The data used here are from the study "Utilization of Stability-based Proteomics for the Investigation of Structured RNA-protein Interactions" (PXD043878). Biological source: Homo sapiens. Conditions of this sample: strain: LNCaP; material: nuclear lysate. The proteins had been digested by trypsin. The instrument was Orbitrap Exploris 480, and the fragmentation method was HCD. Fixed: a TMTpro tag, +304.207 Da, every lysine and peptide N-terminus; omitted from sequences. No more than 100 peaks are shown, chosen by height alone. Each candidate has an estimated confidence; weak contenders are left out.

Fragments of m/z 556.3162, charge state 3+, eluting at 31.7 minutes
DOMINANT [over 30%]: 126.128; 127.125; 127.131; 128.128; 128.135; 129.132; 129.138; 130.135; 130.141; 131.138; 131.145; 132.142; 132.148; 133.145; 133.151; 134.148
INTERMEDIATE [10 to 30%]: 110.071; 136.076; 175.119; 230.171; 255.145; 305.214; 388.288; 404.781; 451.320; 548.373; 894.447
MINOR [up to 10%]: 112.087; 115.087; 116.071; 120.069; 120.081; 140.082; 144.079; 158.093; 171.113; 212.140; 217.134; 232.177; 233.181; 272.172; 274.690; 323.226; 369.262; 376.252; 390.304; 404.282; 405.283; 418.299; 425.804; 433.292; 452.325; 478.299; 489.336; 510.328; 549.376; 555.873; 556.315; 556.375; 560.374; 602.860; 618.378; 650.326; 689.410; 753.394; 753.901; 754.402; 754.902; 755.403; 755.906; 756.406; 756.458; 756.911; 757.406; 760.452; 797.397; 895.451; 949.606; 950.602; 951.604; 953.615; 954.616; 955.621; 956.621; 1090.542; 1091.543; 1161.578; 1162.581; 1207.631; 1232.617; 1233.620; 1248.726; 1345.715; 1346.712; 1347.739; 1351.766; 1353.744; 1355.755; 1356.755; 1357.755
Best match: LAAGRPFNTYPR [secure, 99%]
Modifications: only the fixed ones
Formula: C70[13C]7H120N20[15N]2O19
Precursor error: -0.5 ppm
Explained intensity: 84%
Bond coverage: 8 of 11
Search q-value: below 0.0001
Species: Homo sapiens
Peak labels: 112.09 [immonium R-NH3] | 120.08 [immonium F] | 126.13 [reporter] | 127.13 [reporter] | 127.13 [reporter] | 128.13 [reporter] | 128.14 [reporter] | 129.13 [reporter] | 129.14 [reporter] | 130.14 [reporter] | 130.14 [reporter] | 131.14 [reporter] | 131.15 [reporter] | 132.14 [reporter] | 132.15 [reporter] | 133.15 [reporter] | 133.15 [reporter] | 134.15 [reporter] | 136.08 [immonium Y] | 158.09 [y1-NH3] | 175.12 [y1] | 255.15 [y2-NH3] | 272.17 [y2] | 305.21 [whole tag] | 390.30 [a1] | 418.30 [b1] | 489.34 [b2] | 556.32 [prec 3+] | 560.37 [b3] | 650.33 [y5] | 797.40 [y6] | 894.45 [y7] | 895.45 [y7 isotope] | 1090.54 [y9-NH3] | 1091.54 [y9-NH3 isotope] | 1161.58 [y10-NH3] | 1162.58 [y10-NH3 isotope] | 1232.62 [y11-NH3] | 1233.62 [y11-NH3 isotope]